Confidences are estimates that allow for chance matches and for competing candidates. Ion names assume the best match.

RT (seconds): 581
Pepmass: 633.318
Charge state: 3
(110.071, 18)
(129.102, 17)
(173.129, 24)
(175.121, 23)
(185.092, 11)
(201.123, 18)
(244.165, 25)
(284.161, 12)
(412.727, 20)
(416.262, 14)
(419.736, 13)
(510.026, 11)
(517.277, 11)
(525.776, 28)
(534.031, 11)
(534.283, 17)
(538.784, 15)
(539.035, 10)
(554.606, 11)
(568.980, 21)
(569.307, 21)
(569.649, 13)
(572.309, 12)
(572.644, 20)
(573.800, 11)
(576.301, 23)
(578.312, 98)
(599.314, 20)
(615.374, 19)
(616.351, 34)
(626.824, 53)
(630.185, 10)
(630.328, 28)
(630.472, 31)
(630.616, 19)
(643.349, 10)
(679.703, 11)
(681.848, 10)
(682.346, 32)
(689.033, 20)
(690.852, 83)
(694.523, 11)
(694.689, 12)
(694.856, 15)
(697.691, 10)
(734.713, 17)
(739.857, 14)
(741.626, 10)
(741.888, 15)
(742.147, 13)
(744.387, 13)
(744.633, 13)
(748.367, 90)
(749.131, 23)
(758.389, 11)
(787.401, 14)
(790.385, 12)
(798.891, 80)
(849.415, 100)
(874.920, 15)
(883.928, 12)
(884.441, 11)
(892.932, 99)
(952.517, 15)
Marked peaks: 110.07 is imm H, 173.13 is a2, 175.12 is y1, 201.12 is b2, 284.16 is b3-H2O, 412.73 is y6++, 416.26 is y3, 525.78 is y8++, 576.30 is y9++, 626.82 is y10++, 681.85 is y11-H2O++, 682.35 is y11-NH3++, 690.85 is y11++, 739.86 is y12-NH3++, 748.37 is y12++, 790.39 is y13-NH3++, 798.89 is y13++, 849.42 is y14++, 883.93 is y15-H2O++, 892.93 is y15++
Candidate peptides:
* LSTTDQTTPEHRDQIR (0.99)
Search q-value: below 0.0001 | Neutral mass: 1896.932 Da | Residues the ladder does not order: P9-E10, H11-D13, Q14-I15

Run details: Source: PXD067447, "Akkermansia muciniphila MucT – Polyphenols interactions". Organism: Akkermansia muciniphila ATCC BAA-835. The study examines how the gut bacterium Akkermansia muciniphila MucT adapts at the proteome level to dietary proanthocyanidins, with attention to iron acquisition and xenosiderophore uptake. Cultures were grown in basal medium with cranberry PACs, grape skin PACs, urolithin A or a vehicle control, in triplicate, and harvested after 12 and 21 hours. Sample details: strain: MucT (ATCC BAA-835); material: cells; medium: basal medium; treatment: vehicle control; time: 21 h. Protease: trypsin. The instrument in this experiment was Orbitrap Exploris 480; ions were fragmented by HCD.